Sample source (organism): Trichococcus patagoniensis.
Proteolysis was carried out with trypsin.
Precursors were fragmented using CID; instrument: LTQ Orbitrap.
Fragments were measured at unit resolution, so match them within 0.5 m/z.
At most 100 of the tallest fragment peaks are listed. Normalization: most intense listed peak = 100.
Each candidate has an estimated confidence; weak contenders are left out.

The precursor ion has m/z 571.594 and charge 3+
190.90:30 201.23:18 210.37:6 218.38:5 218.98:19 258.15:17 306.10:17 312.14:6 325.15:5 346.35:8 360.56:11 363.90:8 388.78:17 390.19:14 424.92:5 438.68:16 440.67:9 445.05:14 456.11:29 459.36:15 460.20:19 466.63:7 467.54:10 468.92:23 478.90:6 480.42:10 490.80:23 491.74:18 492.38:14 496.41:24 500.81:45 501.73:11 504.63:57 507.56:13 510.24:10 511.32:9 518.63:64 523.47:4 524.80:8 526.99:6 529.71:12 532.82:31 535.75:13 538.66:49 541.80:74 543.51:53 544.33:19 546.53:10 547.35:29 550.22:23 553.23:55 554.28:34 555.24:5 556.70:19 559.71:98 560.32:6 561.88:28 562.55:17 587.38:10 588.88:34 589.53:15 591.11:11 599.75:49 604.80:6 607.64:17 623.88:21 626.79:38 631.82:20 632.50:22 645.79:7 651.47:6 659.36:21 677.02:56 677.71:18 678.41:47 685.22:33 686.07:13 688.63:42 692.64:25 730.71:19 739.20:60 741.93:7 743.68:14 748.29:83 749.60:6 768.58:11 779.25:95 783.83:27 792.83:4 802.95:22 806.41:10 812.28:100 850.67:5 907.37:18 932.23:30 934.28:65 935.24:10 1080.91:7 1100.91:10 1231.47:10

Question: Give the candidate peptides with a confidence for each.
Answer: KTSSDIM[Oxidation]QEDTGGEKA (confidence 99%)

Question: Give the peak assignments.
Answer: y7 at 677.02, y8 at 806.41, y9 at 934.28, y9²⁺ at 467.54, y15²⁺ at 792.83, b7 at 779.25, b7²⁺ at 390.19, b8 at 907.37, b9²⁺ at 518.63, b11²⁺ at 626.79, b14²⁺ at 748.29, b15²⁺ at 812.28, y9 13C at 935.24

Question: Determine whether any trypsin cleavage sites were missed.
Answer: n = 2; after K1 and K15.